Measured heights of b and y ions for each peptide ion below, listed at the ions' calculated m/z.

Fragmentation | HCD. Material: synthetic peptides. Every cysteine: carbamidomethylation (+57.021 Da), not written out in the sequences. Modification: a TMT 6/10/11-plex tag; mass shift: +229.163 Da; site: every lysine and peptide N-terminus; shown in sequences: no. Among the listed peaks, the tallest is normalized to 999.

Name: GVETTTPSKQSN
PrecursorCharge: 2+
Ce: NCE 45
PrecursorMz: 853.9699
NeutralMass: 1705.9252
mz_values: [133.061,287.192,386.260,515.303,616.350,705.409,717.398,744.427,792.441,818.446,889.494,990.542]
intensity_values: [50,999,639,819,480,90,390,30,50,260,270,30]
ion: ["y1","b1","b2","b3","b4","y4","b5","b10^2","y5","b6","y6","y7"]

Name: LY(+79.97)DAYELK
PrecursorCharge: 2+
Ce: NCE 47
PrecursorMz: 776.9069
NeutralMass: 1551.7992
mz_values: [343.254,376.276,489.360,586.284,618.402,701.311,772.348,781.466,852.503,935.411,967.530,1064.454]
intensity_values: [679,679,330,220,150,999,250,50,70,90,30,90]
ion: ["b1","y1","y2","b2","y3","b3","b4","y4","y5","b5","y6","b6"]

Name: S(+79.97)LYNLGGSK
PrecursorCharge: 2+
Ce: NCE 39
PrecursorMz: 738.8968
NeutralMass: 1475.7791
mz_values: [376.276,397.169,463.308,520.329,577.351,673.316,690.435,787.359,804.478,967.541,1080.625]
intensity_values: [410,320,230,370,999,50,899,50,350,190,100]
ion: ["y1","b1","y2","y3","y4","b3","y5","b4","y6","y7","y8"]

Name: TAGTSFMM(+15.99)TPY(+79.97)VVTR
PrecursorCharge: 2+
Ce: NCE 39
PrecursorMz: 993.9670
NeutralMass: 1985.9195
mz_values: [175.119,276.167,331.218,375.235,402.255,459.276,474.303,560.324,647.356,717.333,794.425,814.386,915.434,925.465,1072.500,1173.548]
intensity_values: [919,549,999,250,619,430,130,430,500,30,450,819,220,270,60,60]
ion: ["y1","y2","b1","y3","b2","b3","y4","b4","b5","y5","b6","y6","y7","b7","b8","b9"]

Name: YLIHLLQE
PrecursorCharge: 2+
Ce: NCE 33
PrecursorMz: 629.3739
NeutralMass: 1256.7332
mz_values: [276.119,378.734,389.203,393.234,435.276,491.818,506.318,555.847,619.402,639.346,756.461,869.545,982.629]
intensity_values: [100,999,40,20,549,180,80,150,310,20,210,110,50]
ion: ["y2","b4^2","y3","b1","b5^2","b6^2","b2","b7^2","b3","y5","b4","b5","b6"]

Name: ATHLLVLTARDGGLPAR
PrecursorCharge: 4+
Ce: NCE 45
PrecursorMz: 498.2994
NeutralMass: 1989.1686
mz_values: [175.119,246.156,270.161,301.207,326.703,343.209,383.245,402.255,456.754,507.278,513.314,539.314,563.820,570.336,613.354,652.398,669.896,685.363,726.438]
intensity_values: [589,50,440,460,130,150,50,999,20,60,50,939,100,609,140,80,90,210,20]
ion: ["y1","y2","b3^2","b1","b4^2","y3","b5^2","b2","y9^2","y10^2","y5","b3","y11^2","y6","y12^2","b4","y13^2","y7","y14^2"]

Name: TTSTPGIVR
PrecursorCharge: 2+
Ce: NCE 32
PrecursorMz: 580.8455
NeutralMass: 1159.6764
mz_values: [175.119,331.218,519.298,541.346,620.345,729.425,774.419,830.473,887.504,986.572]
intensity_values: [999,250,125,250,500,250,874,500,999,624]
ion: ["y1","b1","b3","y5","b4","y7","b6","y8","b7","b8"]

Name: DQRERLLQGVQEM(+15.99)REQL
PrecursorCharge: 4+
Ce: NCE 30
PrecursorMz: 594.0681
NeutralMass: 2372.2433
mz_values: [345.197,442.588,475.611,518.297,545.304,561.311,663.378,677.025,692.340,712.912,748.057,821.382,949.441]
intensity_values: [999,29,114,143,29,143,57,913,29,57,29,29,29]
ion: ["b1","b9^3","b10^3","b11^3","y4","b12^3","b9^2","y16^3","y5","b10^2","b16^3","y6","y7"]

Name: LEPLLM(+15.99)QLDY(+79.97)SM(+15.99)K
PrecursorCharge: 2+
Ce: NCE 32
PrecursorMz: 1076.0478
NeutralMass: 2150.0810
mz_values: [343.254,376.276,472.297,523.311,569.350,610.343,682.434,795.518,840.403,853.373,942.553,968.400,1070.612,1081.484,1183.696,1298.723,1356.578,1679.799]
intensity_values: [300,190,999,50,70,60,200,240,80,150,60,70,40,80,40,90,50,70]
ion: ["b1","y1","b2","y2","b3","y3","b4","b5","y11^2","y4","b6","y5","b7","y6","b8","b9","y8","y11"]

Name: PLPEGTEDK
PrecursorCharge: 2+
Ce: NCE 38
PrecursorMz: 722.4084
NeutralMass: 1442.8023
mz_values: [327.223,376.276,440.307,491.303,502.759,620.345,666.402,721.393,723.424,778.414,824.472,907.457,953.514,1004.510,1068.541,1117.594]
intensity_values: [80,959,999,180,30,80,140,90,80,290,30,60,50,879,150,80]
ion: ["b1","y1","b2","y2","y7^2","y3","b4","y4","b5","y5","b6","y6","b7","y7","b8","y8"]

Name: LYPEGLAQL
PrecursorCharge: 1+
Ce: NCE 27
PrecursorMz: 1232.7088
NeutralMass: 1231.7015
mz_values: [260.160,343.254,501.303,506.318,603.370,727.398,732.413,789.434,890.462,902.518,973.556,1101.614]
intensity_values: [10,280,10,999,30,709,350,210,410,589,529,509]
ion: ["y2","b1","y5","b2","b3","y7","b4","b5","y8","b6","b7","b8"]

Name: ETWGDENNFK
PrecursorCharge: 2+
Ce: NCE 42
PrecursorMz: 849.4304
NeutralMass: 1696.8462
mz_values: [359.213,376.276,460.260,523.344,637.387,646.340,703.361,751.430,818.388,880.473,947.431,1052.521,1061.474,1175.517]
intensity_values: [999,559,599,250,100,110,90,100,470,90,100,70,70,30]
ion: ["b1","y1","b2","y2","y3","b3","b4","y4","b5","y5","b6","y7","b7","b8"]